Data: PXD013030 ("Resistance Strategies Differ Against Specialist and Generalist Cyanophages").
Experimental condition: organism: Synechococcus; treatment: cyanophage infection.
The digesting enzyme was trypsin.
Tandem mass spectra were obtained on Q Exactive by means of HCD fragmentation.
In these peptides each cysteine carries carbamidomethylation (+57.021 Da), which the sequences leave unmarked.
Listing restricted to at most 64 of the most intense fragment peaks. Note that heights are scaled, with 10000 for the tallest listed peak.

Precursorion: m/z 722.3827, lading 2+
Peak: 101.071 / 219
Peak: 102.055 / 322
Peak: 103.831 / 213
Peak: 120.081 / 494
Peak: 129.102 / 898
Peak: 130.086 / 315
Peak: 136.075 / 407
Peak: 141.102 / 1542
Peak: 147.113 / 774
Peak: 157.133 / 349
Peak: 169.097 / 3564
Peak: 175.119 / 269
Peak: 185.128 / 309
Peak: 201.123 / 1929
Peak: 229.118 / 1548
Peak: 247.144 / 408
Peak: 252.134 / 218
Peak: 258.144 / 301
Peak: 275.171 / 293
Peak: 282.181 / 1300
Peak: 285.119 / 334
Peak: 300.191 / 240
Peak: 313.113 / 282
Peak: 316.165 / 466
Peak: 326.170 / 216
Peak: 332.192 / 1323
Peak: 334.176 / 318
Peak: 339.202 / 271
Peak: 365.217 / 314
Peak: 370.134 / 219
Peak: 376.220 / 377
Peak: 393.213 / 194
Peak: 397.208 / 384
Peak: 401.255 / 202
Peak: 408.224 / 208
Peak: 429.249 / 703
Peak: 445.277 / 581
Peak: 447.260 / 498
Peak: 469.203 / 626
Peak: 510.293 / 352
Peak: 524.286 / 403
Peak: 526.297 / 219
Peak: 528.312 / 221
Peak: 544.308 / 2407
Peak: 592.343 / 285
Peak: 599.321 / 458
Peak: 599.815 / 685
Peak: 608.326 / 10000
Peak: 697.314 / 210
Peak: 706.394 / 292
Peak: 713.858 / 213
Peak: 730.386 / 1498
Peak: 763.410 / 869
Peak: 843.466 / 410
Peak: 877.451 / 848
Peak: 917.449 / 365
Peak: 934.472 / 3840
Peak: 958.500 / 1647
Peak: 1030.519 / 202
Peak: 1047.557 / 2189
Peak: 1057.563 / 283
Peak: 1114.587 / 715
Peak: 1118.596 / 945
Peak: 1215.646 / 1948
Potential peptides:
* VEPALGNGNFLGQK | 99%
Modifications: none | Formula: C64H102N18O20 | Monoisotopic mass: 1442.7518 Da | Error: -0.6 ppm | Cleavages seen: 12 of 13 | Measured neutral mass: 1442.751 Da | Order not shown by the fragments: V1-E2
Explained peaks: {"608.33": "y(12)++", "934.47": "y(9)", "169.10": "int(PA)", "1047.56": "y(10)", "1215.65": "y(12)", "201.12": "a(2)", "229.12": "b(2)", "141.10": "int(PA-CO)", "332.19": "y(3)", "282.18": "int(PAL)", "1118.60": "y(11)", "129.10": "y(1)-H2O", "763.41": "y(7)", "877.45": "y(8)", "147.11": "y(1)", "599.82": "y(12)-NH3++", "445.28": "y(4)", "120.08": "imm F", "524.29": "y(10)++", "397.21": "b(4)", "917.45": "y(9)-NH3", "510.29": "b(5)", "157.13": "int(AL-CO)", "102.06": "imm E", "130.09": "y(1)-NH3", "185.13": "int(AL)", "258.14": "y(2)-NH3", "275.17": "y(2)", "706.39": "y(6)", "592.34": "y(5)", "339.20": "int(PALG)", "101.07": "imm Q", "326.17": "b(3)"}